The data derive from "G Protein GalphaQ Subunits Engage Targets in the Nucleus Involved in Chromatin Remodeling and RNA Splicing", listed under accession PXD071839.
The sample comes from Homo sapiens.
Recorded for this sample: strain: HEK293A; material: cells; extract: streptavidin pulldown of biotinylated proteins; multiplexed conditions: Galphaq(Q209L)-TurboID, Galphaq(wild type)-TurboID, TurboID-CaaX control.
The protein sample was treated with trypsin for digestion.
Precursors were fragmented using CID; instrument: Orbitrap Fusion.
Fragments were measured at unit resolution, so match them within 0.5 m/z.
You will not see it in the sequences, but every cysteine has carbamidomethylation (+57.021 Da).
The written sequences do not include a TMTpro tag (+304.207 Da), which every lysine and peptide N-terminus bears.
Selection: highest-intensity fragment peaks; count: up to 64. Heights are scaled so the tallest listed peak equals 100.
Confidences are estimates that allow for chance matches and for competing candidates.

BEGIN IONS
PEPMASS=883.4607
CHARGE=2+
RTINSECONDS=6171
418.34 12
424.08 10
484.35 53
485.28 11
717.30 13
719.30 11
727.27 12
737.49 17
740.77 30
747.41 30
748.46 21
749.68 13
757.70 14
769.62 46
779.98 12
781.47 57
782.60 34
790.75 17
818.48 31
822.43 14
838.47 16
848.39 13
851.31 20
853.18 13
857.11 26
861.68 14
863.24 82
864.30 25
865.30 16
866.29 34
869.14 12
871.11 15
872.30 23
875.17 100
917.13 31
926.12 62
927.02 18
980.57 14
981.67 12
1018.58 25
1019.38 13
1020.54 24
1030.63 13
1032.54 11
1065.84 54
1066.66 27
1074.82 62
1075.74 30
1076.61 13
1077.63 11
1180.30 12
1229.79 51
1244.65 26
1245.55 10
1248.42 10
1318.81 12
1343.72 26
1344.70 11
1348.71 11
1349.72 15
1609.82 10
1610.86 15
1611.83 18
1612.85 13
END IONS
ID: INTDAQELELCR
Estimated confidence: fairly confident
Not ruled out: none found
Mods: only the fixed ones
Elemental formula: C67[13C]7H125N19[15N]2O26S
Theoretical neutral mass: 1764.9001 Da
Precursor error: +3.8 ppm
Intensity explained: 5%
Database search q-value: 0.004
Protein: Isoform 2 of Protein furry homolog-like (FRYL, O94915-2)
Organism: Homo sapiens
Residues whose order the peaks leave open: N2-D4, A5-E9, L10-R12
Ion assignments:
b1	418.34
y8	1018.58
y8 M+1	1019.38
b9	1318.81
y11	1348.71